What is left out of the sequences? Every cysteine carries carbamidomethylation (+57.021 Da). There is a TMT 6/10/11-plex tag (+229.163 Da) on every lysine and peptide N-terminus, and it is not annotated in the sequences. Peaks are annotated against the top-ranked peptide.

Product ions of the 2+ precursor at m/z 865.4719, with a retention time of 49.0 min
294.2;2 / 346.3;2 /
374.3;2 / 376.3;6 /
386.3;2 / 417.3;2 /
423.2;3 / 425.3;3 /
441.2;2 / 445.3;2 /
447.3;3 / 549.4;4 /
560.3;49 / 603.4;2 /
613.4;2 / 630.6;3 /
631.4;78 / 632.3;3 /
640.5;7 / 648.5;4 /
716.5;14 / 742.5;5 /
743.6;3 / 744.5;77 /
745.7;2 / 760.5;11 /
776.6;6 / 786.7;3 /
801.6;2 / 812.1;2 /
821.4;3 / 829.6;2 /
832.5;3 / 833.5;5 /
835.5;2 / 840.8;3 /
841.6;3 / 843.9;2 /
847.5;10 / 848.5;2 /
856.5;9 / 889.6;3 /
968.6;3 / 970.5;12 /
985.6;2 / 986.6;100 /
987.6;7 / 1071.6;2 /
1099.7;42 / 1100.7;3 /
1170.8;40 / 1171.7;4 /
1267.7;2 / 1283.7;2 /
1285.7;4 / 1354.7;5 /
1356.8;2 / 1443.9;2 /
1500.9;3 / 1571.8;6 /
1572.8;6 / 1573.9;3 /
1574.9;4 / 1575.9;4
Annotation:
y7 986.6
y4 631.4
b6 744.5
b4 560.3
y8 1099.7
y9 1170.8
a6 716.5
b8 970.5
y5 760.5
prec-18(2+) 856.5
y7 M+1 987.6
y1 376.3
b12 1354.7
y5-18 742.5
y9 M+1 1171.7
y10 1285.7
y2 447.3
y7-18 968.6
y4 M+1 632.3
y8 M+1 1100.7
y6 889.6
b2 374.3
a5 603.4
b3 445.3
y10-18 1267.7
y11 1356.8
a9 1071.6
a3 417.3
b11 1283.7
a2 346.3
Best candidate: GSADALPEEPSAK [0.99]
Mods: only the fixed ones
Calculated monoisotopic mass: 1728.9300 Da
Precursor error: -0.4 ppm
Matched intensity: 81%
Bonds covered: 10 of 12
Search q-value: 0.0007
Species: Homo sapiens
Precursor neutral mass: 1728.929 Da

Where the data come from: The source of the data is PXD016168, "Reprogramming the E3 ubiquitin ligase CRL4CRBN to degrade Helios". Material from Homo sapiens was analysed. The sample: run type: fraction series; strain: Jurkat; material: cells; health: T-cell acute lymphoblastic leukemia cell line; time: 4 hours; tmt channels: vehicle (DMSO) x3, ALV1 1 µM, ALV2 1 µM; fraction: 16. The enzyme used for digestion was trypsin. These are CID spectra acquired on Orbitrap Fusion Lumos. Fragments were measured at unit resolution, so match them within 0.5 m/z.